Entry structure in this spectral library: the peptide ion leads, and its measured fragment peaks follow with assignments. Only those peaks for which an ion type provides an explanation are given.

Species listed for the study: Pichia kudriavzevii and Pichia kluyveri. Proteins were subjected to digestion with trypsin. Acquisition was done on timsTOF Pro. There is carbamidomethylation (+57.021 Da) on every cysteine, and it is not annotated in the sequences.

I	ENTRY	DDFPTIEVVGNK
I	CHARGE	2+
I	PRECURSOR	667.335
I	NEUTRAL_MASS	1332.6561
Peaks
378.131: 0.232 (b(3)), 417.251: 0.046 (y(4)), 421.243: 0.034 (y(8)-H2O²⁺)
469.767: 0.034 (y(9)-H2O²⁺), 478.775: 0.361 (y(9)²⁺), 516.311: 0.099 (y(5))
540.301: 0.087 (internal PTIEV), 543.307: 0.044 (y(10)-H2O²⁺), 552.308: 0.035 (y(10)²⁺)
558.214: 0.045 (b(5)-H2O), 645.357: 0.277 (y(6)), 758.444: 0.195 (y(7))
859.492: 0.228 (y(8)), 956.541: 1.000 (y(9)), 1103.613: 0.038 (y(10))
ID confidence: 99%

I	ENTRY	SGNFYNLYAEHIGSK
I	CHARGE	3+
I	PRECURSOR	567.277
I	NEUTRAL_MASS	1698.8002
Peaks
259.104: 0.142 (b(3)), 391.197: 0.110 (internal YNL), 404.251: 0.178 (y(4))
406.178: 0.074 (b(4)), 452.729: 0.121 (y(8)²⁺), 509.273: 0.101 (y(9)²⁺)
538.268: 0.096 (y(14)³⁺), 541.310: 0.339 (y(5)), 647.827: 0.860 (y(11)²⁺)
670.356: 0.399 (y(6)), 721.359: 0.489 (y(12)²⁺), 741.390: 0.848 (y(7))
779.339: 0.196 (b(7)-NH3), 798.383: 0.096 (y(14)-NH3²⁺), 904.456: 1.000 (y(8))
1017.541: 0.356 (y(9)), 1131.575: 0.174 (y(10))
ID confidence: 99%

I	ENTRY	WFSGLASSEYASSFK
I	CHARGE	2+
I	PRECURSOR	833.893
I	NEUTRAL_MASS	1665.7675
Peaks
306.160: 0.478 (a(2)), 334.154: 0.331 (b(2)), 381.214: 0.107 (y(3))
421.187: 0.292 (b(3)), 468.248: 0.351 (y(4)), 539.287: 0.063 (y(5))
563.297: 0.351 (a(5)), 573.287: 0.072 (b(5)-H2O), 591.295: 0.295 (b(5))
662.331: 0.064 (b(6)), 702.347: 0.132 (y(6)), 732.340: 0.122 (y(14)-NH3²⁺)
740.856: 0.152 (y(14)²⁺), 749.362: 0.112 (b(7)), 813.385: 0.059 (y(7)-H2O)
824.888: 0.235 (p-H2O²⁺), 825.379: 0.782 (p-NH3²⁺), 831.387: 0.059 (y(7))
918.424: 0.438 (y(8)), 1005.453: 0.813 (y(9)), 1076.492: 1.000 (y(10))
1189.590: 0.063 (y(11)), 1246.600: 0.288 (y(12)), 1333.632: 0.336 (y(13))
ID confidence: 99%